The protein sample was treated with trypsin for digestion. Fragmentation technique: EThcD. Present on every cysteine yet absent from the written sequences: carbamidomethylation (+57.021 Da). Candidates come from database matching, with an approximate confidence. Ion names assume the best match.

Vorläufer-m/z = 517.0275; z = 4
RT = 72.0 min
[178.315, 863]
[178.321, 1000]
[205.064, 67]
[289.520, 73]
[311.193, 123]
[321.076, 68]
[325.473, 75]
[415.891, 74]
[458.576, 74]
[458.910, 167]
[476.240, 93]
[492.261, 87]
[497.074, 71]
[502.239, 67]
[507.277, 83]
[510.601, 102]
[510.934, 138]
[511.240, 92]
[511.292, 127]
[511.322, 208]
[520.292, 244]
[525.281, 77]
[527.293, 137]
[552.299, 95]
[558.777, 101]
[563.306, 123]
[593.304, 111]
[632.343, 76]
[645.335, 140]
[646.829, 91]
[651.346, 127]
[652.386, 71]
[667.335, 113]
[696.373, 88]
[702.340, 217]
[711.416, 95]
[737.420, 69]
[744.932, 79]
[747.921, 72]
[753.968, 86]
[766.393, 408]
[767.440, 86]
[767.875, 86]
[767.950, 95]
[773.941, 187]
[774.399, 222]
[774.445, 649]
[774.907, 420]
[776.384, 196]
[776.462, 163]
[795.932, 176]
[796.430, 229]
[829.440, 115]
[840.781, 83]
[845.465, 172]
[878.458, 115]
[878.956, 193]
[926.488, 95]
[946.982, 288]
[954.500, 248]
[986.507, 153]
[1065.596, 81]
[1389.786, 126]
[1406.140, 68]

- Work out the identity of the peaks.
  492.261 is y4; 593.304 is y5 +T; 651.346 is y12^2+; 476.240 is z4; 878.458 is z16^2+; 946.982 is z17^2+ +H; 415.891 is b11^3+; 458.576 is b12^3+ +Q; 525.281 is b14^3+ +VT; 311.193 is c2 +RH; 652.386 is c5 +EVI; 795.932 is c14^2+; 845.465 is c15^2+ +V; 954.500 is c17^2+ +SM; 507.277 is y9-NH3^2+; 796.430 is c14^2+ iso1; 878.956 is z16^2+ iso1

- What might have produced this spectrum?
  {"RHEVIEAAEPLQVTVSMR": "near certain, 99%"}

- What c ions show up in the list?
  c2, c5, c14, c15 and c17.

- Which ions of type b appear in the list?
  b11, b12 and b14.

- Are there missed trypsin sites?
  Cleavage was missed after R1, for a total of 1.